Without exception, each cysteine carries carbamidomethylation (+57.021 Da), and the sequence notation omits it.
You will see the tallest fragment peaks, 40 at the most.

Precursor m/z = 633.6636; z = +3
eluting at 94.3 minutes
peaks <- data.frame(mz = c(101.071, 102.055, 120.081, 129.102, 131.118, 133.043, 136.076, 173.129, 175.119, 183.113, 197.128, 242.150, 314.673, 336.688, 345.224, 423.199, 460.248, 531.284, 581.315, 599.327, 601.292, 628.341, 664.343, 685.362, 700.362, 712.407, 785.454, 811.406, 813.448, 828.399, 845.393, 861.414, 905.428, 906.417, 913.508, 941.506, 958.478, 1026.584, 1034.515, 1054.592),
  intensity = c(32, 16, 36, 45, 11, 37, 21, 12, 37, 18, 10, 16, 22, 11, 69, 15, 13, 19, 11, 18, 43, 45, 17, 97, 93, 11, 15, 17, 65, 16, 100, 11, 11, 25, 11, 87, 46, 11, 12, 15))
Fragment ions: 175.119 y1, 345.224 y3, 460.248 y4, 531.284 y5, 628.341 y6, 314.673 y6^2+, 685.362 y7, 845.393 y8, 423.199 y8^2+, 958.478 y9, 601.292 b5, 700.362 b6, 813.448 b7, 941.506 b8, 1054.592 b9, 197.128 b2-H2O, 785.454 a7, 913.508 a8, 242.150 int(IQ), 101.071 immonium Q, 133.043 immonium C(cam)
Candidate: LTRDDVIQICGPADGIR [99%]
Theoretical neutral mass: 1897.9680 Da | Precursor error: +0.5 ppm | Protein: Alpha-globin transcription factor CP2 (TFCP2, Q12800) | Location: 360-376 | Neutral mass: 1897.969 Da

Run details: The sample was obtained from Homo sapiens. Recorded for this sample: material: peripheral blood mononuclear cells; treatment: inflammatory stimulation plus dexamethasone; extract: nuclear proteins; method: Q Exactive LC-MS/MS. Protein cleavage by trypsin. The data were collected using HCD fragmentation.